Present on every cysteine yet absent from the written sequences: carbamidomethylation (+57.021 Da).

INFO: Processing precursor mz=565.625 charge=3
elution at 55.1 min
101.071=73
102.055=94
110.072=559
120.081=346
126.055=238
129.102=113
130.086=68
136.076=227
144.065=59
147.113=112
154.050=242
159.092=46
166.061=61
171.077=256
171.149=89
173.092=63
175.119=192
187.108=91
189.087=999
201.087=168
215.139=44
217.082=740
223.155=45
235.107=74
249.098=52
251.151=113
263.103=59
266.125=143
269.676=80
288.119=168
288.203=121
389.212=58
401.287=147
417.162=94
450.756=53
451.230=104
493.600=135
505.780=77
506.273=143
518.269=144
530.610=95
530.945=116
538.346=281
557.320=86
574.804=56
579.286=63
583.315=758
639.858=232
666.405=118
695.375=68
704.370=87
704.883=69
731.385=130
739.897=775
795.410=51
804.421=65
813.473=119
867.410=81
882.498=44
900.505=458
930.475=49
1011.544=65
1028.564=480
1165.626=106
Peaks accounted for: 175.12 is y1 +R; 288.20 is y2 +L; 401.29 is y3 +L; 538.35 is y4 +H; 269.68 is y4++; 666.41 is y5 +Q; 813.47 is y6 +F; 900.51 is y7 +S; 450.76 is y7++; 1028.56 is y8 +Q; 1165.63 is y9 +H; 583.32 is y9++; 639.86 is y10++ +I; 739.90 is y12++ +AE; 493.60 is y12+++; 804.42 is y13++ +E; 217.08 is b2 +SE; 288.12 is b3 +A; 417.16 is b4 +E; 882.50 is y7-H2O; 1011.54 is y8-NH3; 505.78 is y8-H2O++; 506.27 is y8-NH3++; 574.80 is y9-NH3++; 695.38 is y11-H2O++; 731.39 is y12-NH3++; 795.41 is y13-H2O++; 189.09 is a2; 173.09 is EA-CO internal; 201.09 is EA internal; 223.16 is IH-CO internal; 235.11 is SF internal; 251.15 is IH internal; 266.13 is HQ internal; 451.23 is AEIH internal; 101.07 is imm Q; 102.06 is imm E; 110.07 is imm H; 120.08 is imm F
Top hit: SEAEIHQSFQHLLR, probability 99%
Modified residues: none
Molecular formula: C74H115N23O23
Organism: Homo sapiens
Neutral mass: 1693.853 Da
Residues whose order the peaks leave open: none

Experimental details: Sampled organism(s): Homo sapiens. Fragmentation mode: HCD.